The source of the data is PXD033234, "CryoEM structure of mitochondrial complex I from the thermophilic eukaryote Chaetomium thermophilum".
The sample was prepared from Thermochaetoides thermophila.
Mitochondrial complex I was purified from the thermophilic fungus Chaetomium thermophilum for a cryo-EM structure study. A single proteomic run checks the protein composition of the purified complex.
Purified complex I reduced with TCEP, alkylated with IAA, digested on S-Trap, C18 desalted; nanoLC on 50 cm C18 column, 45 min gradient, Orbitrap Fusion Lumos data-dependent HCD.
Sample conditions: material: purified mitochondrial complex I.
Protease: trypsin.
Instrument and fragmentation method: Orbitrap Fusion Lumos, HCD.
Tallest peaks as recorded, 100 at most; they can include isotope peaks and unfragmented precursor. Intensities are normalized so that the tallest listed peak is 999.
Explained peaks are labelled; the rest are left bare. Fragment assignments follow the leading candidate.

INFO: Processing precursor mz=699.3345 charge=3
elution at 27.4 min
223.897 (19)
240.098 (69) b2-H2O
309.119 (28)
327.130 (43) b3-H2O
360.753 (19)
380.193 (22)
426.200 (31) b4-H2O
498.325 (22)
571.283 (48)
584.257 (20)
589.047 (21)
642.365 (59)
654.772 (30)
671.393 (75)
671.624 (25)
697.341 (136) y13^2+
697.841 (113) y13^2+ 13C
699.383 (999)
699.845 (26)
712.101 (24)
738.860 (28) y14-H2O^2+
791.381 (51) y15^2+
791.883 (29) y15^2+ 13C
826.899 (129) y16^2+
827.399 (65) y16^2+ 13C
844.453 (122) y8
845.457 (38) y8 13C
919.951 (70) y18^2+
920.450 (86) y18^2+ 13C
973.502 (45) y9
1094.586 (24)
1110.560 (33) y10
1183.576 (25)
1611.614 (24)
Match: EQSVASTPADHEPVSAVSER
Assignment confidence: probable
Chemical formula: C86H138N26O35
Share of listed intensity explained: 42%
Cleavages seen: 7 of 19